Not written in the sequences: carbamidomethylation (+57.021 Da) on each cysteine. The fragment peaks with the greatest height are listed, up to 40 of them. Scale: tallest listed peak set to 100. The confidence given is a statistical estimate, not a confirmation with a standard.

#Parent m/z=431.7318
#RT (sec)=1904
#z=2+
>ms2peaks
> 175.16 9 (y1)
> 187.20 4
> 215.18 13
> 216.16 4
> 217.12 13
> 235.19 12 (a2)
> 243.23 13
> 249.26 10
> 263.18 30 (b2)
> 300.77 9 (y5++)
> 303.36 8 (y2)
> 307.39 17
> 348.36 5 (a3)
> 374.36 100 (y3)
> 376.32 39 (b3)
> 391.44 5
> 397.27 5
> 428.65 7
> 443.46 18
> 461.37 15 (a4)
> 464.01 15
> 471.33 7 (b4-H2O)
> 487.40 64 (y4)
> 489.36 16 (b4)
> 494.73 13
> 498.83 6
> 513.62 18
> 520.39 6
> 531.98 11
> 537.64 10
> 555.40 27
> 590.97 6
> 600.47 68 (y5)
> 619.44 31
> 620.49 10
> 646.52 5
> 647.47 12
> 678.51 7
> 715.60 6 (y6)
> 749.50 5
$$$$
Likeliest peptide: FDLIAQR
Confidence: high
Molecular formula: C39H63N11O11
Monoisotopic mass: 861.4709 Da
Intensity explained: 57%
Bond coverage: 6 of 6
Organism: Homo sapiens
Neutral mass: 861.449 Da
Cleavage: one end was not made by the enzyme
Order taken from the database: none

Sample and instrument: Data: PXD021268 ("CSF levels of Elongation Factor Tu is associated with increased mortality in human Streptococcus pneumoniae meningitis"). Biological source: Homo sapiens. Sample details: material: cerebrospinal fluid; clinical group: pneumococcal meningitis; time: hospital admission, before antibiotics. Protein cleavage by trypsin. How were the spectra acquired? On LTQ Orbitrap, using CID. Fragment tolerance: 0.5 m/z.